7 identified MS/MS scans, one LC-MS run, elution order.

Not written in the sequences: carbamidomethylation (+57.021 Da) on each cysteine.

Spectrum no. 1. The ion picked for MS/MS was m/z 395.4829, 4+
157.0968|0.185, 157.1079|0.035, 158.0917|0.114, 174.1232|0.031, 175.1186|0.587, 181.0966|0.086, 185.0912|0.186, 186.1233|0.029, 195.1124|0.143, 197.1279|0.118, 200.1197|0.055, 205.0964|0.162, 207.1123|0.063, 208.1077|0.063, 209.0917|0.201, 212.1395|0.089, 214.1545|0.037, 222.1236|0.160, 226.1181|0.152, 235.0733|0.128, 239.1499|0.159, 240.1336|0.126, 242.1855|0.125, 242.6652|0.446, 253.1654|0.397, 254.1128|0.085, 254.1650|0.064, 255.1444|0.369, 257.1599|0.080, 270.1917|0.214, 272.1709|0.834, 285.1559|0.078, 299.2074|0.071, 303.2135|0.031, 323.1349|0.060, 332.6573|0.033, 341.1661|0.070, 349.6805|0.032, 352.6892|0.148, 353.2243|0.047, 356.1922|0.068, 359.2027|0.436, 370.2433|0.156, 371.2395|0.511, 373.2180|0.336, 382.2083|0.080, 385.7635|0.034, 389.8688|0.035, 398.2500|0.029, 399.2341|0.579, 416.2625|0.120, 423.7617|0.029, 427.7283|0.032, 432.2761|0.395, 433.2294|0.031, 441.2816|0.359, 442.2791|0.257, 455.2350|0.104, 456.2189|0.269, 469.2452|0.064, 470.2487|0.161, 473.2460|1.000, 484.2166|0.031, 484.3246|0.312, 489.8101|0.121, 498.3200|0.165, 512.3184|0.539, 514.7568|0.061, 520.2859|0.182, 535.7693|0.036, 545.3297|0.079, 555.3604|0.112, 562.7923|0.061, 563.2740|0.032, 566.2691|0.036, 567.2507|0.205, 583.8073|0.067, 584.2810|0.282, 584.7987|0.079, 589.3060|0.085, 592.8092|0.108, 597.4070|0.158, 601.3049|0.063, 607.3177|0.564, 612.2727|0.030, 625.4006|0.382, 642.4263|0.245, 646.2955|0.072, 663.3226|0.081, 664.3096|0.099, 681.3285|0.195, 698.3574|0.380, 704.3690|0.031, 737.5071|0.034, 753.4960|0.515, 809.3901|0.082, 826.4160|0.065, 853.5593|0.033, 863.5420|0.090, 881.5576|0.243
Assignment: LREILKQPQNSPR [99%]
What each peak is: int. SP-CO at 157.0968; y1-H2O at 157.1079; y1-NH3 at 158.0917; y1 at 175.1186; int. SP at 185.0912; b3++ at 200.1197; int. QP at 226.1181; int. LK at 242.1855; b2-NH3 at 253.1654; y2-NH3 at 255.1444; int. KQ at 257.1599; b2 at 270.1917; y2 at 272.1709; y6-NH3++ at 341.1661; y6++ at 349.6805; y3 at 359.2027; int. LKQ at 370.2433; a3 at 371.2395; b3-NH3 at 382.2083; b3 at 399.2341; b7-H2O++ at 432.2761; b7++ at 441.2816; y4-H2O at 455.2350; y4-NH3 at 456.2189; y8-NH3++ at 469.2452; y4 at 473.2460; a4 at 484.3246; b8++ at 489.8101; b4 at 512.3184; y5-NH3 at 584.2810; a5 at 597.4070; y5 at 601.3049; b5 at 625.4006; y6-NH3 at 681.3285; y6 at 698.3574; b6 at 753.4960; y7-NH3 at 809.3901; y7 at 826.4160; a7 at 853.5593; b7-H2O at 863.5420; b7 at 881.5576

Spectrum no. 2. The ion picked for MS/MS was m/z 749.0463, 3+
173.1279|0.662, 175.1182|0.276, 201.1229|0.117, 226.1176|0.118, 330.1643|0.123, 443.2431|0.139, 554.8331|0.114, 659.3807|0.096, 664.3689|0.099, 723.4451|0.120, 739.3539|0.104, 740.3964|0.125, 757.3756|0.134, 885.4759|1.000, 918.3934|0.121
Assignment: SIEMGREDLSNKPENIREK [90%]
What each peak is: a2 at 173.1279; b2 at 201.1229; b3 at 330.1643; y7++ at 443.2431; y5 at 659.3807; y11++ at 664.3689; y7 at 885.4759; b8 at 918.3934

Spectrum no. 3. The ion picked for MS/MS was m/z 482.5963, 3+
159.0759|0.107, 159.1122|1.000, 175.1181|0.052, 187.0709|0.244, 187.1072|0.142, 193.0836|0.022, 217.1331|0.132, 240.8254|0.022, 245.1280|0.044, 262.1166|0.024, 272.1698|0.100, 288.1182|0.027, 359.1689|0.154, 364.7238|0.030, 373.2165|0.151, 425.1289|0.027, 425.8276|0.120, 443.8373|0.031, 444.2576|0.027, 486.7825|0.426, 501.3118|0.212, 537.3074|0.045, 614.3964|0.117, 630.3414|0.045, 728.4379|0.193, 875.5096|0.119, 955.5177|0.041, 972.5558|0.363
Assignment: SVGETPFNLKTPR [99%]
What each peak is: int. GE-CO at 159.0759; a2 at 159.1122; y1 at 175.1181; int. GE at 187.0709; b2 at 187.1072; int. PF-CO at 217.1331; int. PF at 245.1280; int. FN at 262.1166; y2 at 272.1698; int. GET at 288.1182; int. PFN at 359.1689; y6++ at 364.7238; y3 at 373.2165; y8++ at 486.7825; y4 at 501.3118; y9++ at 537.3074; y5 at 614.3964; y11++ at 630.3414; y6 at 728.4379; y7 at 875.5096; y8-NH3 at 955.5177; y8 at 972.5558

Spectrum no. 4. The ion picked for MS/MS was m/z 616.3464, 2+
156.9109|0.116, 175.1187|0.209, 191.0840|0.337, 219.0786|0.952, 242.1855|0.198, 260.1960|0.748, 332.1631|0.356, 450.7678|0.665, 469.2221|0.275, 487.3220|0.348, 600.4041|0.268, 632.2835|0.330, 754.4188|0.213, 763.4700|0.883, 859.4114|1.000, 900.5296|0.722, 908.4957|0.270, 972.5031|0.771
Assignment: M(ox)ALHYIGGILK [99%]
What each peak is: a2 at 191.0840; b2 at 219.0786; y2-H2O at 242.1855; y2 at 260.1960; b3 at 332.1631; y8++ at 450.7678; b4 at 469.2221; y5 at 487.3220; y6 at 600.4041; b5 at 632.2835; y7 at 763.4700; b8 at 859.4114; y8 at 900.5296; b9-CH4SO at 908.4957; b9 at 972.5031

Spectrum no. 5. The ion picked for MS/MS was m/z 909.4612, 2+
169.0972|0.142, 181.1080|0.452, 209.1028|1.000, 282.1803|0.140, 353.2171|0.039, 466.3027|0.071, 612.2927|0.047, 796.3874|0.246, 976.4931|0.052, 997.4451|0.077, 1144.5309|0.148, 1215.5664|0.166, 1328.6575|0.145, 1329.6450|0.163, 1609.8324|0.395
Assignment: HAPAILAFSNPSTNSYK [90%]
What each peak is: int. AP at 169.0972; a2 at 181.1080; b2 at 209.1028; int. PAI at 282.1803; int. APAI at 353.2171; int. PAILA at 466.3027; y5 at 612.2927; y7 at 796.3874; y9 at 997.4451; y10 at 1144.5309; y11 at 1215.5664; y12 at 1328.6575; y15 at 1609.8324

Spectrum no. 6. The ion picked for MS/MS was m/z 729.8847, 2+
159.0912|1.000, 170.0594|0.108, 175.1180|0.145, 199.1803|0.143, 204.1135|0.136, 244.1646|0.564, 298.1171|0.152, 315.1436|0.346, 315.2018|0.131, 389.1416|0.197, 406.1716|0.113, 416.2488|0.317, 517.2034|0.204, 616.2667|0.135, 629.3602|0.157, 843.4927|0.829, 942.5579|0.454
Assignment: SDWQVITGGVTAPK [99%]
What each peak is: Imm-W at 159.0912; y2 at 244.1646; int. WQ at 315.1436; y3 at 315.2018; b3 at 389.1416; y4 at 416.2488; b4 at 517.2034; b5 at 616.2667; y7 at 629.3602; y9 at 843.4927; y10 at 942.5579

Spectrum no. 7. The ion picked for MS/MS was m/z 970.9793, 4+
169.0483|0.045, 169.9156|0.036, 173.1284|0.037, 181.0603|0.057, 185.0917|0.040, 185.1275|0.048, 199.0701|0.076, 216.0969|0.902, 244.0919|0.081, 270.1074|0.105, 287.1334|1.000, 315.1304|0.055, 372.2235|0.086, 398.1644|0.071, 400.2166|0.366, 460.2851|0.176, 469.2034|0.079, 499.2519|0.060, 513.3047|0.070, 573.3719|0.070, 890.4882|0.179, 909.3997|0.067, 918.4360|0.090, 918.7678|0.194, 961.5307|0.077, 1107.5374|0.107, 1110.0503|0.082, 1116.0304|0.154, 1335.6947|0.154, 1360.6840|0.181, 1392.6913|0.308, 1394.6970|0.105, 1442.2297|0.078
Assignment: SQALIDGAATAVYNKFPYTTTM(ox)QGPNYASTEIGKQK [90%]
What each peak is: int. AL at 185.1275; b2-NH3 at 199.0701; b2 at 216.0969; int. DGA at 244.0919; b3-NH3 at 270.1074; b3 at 287.1334; int. DGAA at 315.1304; a4 at 372.2235; b4 at 400.2166; y4 at 460.2851; b5 at 513.3047; y5 at 573.3719; y8 at 890.4882; y9 at 961.5307; b21++ at 1107.5374; y20++ at 1116.0304; y12 at 1335.6947; y13 at 1392.6913

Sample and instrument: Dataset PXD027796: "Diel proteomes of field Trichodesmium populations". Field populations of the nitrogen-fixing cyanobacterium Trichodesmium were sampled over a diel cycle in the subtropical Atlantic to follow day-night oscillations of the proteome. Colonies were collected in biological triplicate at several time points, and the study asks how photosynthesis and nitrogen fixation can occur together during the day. Digestion: trypsin. The measurements were made on Q Exactive HF.